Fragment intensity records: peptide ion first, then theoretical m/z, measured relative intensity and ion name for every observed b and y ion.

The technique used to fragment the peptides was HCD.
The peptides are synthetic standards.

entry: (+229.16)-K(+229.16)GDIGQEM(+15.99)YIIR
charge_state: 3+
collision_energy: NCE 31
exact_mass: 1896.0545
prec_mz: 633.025
      m/z Intensity       Ion
  175.119        25        y1
  288.203         3        y2
  294.218         4      b1^2
  322.728         2      b2^2
  380.242       100      b3^2
  401.287         2        y3
  436.784         9      b4^2
  465.295         6      b5^2
  529.324        13      b6^2
  564.350         3        y4
  593.845        21      b7^2
  667.363        13      b8^2
  711.386         2        y5
  748.895        14      b9^2
  759.477         3        b3
  805.437         8     b10^2
  861.979         5     b11^2
 1025.508         4        y8
 1138.593         9        y9
$$$$

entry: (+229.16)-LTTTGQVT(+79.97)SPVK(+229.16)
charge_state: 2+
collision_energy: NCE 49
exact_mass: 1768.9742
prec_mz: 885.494
      m/z Intensity       Ion
  343.254       100        b1
  376.276        97        y1
  444.302        60        b2
  475.344        12        y2
  545.350        32        b3
  572.397        42        y3
  646.397        27        b4
  659.429        15        y4
  703.419        24        b5
  831.477        22        b6
  930.546         5        b7
$$$$

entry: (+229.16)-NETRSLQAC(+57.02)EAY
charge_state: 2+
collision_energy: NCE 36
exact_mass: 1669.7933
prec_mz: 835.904
      m/z Intensity       Ion
  182.081        19        y1
  253.118         9        y2
  344.213        12        b1
  382.161         2        y3
  465.764         6      b6^2
  473.256        24        b2
  529.793        29      b7^2
  542.192         3        y4
  565.312        12      b8^2
  574.303         9        b3
  645.327        48      b9^2
  709.848       100     b10^2
  730.405         7        b4
  745.367        38     b11^2
  817.437         5        b5
  930.521        10        b6
 1058.579        13        b7
 1097.504         5        y9
 1129.616        10        b8
 1198.552        30       y10
 1289.647         5        b9
 1327.595         8       y11
 1418.690         6       b10
$$$$

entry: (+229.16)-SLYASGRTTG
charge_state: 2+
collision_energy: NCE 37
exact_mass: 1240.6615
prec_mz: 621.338
      m/z Intensity       Ion
  177.087        29        y2
  278.135         8        y3
  317.202        72        b1
  430.286        63        b2
  434.236         5        y4
  482.774        66      b7^2
  491.257        11        y5
  533.298         9      b8^2
  578.289        24        y6
  583.822        11      b9^2
  593.350       100        b3
  649.326        47        y7
  664.387        96        b4
  751.419        50        b5
  808.440        36        b6
  812.390        73        y8
  925.474        55        y9
$$$$

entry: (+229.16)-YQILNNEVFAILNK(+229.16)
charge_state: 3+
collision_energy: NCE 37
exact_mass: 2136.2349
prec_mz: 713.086
      m/z Intensity       Ion
  376.276        74        y1
  393.234         6        b1
  490.319       100        y2
  521.292        27        b2
  603.403        95        y3
  634.376        56        b3
  716.487        35        y4
  747.460        66        b4
  787.524        26        y5
  861.503        44        b5
  934.592        32        y6
  975.546        14        b6
 1104.589        60        b7
 1203.657        22        b8
 1350.725         5        b9
 1421.763         7       b10
$$$$

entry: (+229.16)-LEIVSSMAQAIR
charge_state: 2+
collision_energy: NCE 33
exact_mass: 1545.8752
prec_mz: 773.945
      m/z Intensity       Ion
  175.119        58        y1
  288.203         4        y2
  343.254        76        b1
  345.192        15      y6^2
  359.240         5        y3
  472.297       100        b2
  487.299         3        y4
  558.336         6        y5
  585.381        51        b3
  684.449        41        b4
  689.376         7        y6
  771.481        18        b5
  776.408        15        y7
  858.513        20        b6
  863.440        48        y8
  962.509        46        y9
  989.554        15        b7
 1060.591        16        b8
 1075.593        40       y10
 1188.650        11        b9
 1204.635        46       y11
 1259.687        15       b10
 1372.771        11       b11
$$$$

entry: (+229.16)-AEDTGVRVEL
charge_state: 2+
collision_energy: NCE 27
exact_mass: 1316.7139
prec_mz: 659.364
      m/z Intensity       Ion
  301.207         8        b1
  430.250         9        b2
  479.761        24      b7^2
  529.296        13      b8^2
  545.277       100        b3
  593.817        58      b9^2
  646.325         5        b4
  672.404         5        y6
  703.346         9        b5
  773.452        80        y7
  802.414         7        b6
  888.479         6        y8
 1017.521         6        y9
$$$$